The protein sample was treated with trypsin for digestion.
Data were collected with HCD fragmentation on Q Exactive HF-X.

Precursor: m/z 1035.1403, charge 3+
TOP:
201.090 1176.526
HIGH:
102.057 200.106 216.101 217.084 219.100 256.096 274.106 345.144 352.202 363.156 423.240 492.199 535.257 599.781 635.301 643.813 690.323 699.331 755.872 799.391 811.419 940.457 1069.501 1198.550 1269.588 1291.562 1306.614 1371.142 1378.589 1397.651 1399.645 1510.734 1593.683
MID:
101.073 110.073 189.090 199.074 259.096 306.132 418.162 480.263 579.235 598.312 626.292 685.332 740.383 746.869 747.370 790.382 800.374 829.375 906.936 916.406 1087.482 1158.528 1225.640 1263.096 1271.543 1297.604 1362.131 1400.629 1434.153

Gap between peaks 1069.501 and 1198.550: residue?
The gap equals 129.049 and corresponds to glutamate (E), which has a residue mass of 129.043.

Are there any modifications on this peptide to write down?
Modifications to report: none.

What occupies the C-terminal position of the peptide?
The residue is alanine (A).

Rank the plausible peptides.
TLHAGPYAEEEAQLSQSDPYSHLSEGSEA
P(correct): 99%

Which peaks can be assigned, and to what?
imm Q = 101.073 | imm E = 102.057 | imm H = 110.073 | int(SE-CO) = 189.090 | int(SE-H2O) = 199.074 | int(AQ) = 200.106 | y2-H2O = 201.090 | int(SQ) = 216.101 | int(SE) = 217.084 | y2 = 219.100 | int(SEG-H2O) = 256.096 | int(EE) = 259.096 | int(SEG) = 274.106 | y3 = 306.132 | y4-H2O = 345.144 | b3 = 352.202 | y4 = 363.156 | int(SQSD) = 418.162 | b4 = 423.240 | b5 = 480.263 | y5 = 492.199 | b10 2+ = 535.257 | y6 = 579.235 | b11 2+ = 599.781 | b12-H2O 2+ = 626.292 | b12 2+ = 635.301 | b13-H2O 2+ = 690.323 | b13 2+ = 699.331 | b7 = 740.383 | b14-H2O 2+ = 746.869 | b14-H2O 2+ iso1 = 747.370 | b14 2+ = 755.872 | b15-H2O 2+ = 790.382 | b15 2+ = 799.391 | b8 = 811.419 | y8 = 829.375 | b17 2+ = 906.936 | y9 = 916.406 | b9 = 940.457 | b10 = 1069.501 | y11-H2O = 1158.528 | y11 = 1176.526 | b11 = 1198.550 | b23 2+ = 1263.096 | b12 = 1269.588 | y12 = 1291.562 | b24-H2O 2+ = 1297.604 | b24 2+ = 1306.614 | b25-H2O 2+ = 1362.131 | b25 2+ = 1371.142 | y13 = 1378.589 | b13 = 1397.651 | b26 2+ = 1399.645 | b27-H2O 2+ = 1434.153 | b14 = 1510.734 | y15 = 1593.683

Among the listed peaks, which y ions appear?
y2, y3, y4, y5, y6, y8, y9, y11, y12, y13 and y15.

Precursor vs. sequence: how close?
We calculate m/z 1035.1303, so the error is +9.7 ppm.

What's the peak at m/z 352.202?
The ion b3 accounts for m/z 352.202: the first 3 residues (TLH), charge 1+.

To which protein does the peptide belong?
Cytochrome ubiquinol oxidase subunit I (KII88_06985, A0AB35G0G5, Leuconostoc gelidum), residues 462 to 490.